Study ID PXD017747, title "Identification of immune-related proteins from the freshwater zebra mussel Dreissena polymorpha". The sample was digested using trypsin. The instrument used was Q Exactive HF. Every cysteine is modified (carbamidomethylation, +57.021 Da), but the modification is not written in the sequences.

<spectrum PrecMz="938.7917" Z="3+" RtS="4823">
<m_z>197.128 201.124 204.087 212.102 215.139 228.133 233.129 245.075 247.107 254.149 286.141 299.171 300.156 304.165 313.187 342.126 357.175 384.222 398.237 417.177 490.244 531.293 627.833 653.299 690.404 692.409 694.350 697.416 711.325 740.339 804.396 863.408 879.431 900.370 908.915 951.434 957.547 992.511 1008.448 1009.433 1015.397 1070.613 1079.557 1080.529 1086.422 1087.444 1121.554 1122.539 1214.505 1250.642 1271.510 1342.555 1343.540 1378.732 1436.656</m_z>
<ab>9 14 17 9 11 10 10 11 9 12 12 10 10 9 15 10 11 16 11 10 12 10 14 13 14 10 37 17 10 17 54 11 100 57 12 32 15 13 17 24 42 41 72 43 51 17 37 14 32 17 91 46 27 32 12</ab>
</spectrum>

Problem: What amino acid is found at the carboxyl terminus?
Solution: R (arginine).

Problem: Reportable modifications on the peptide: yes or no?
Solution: No, none to report.

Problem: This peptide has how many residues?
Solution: Its length is 25 residues.

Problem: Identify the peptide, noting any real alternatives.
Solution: KVIEINPYLLGTMAGGAADCSYWER [99%]

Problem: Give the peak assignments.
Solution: 304.165: y2, 490.244: y3, 653.299: y4, 740.339: y5, 900.370: y6, 1015.397: y7, 1086.422: y8, 1214.505: y10, 1271.510: y11, 1342.555: y12, 697.416: b6, 957.547: b8, 1070.613: b9

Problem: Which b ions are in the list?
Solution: b6, b8 and b9.

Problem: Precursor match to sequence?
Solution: Referenced to the computed m/z of 938.7912, the error is +0.6 ppm.

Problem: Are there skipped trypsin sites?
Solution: 1: after K1.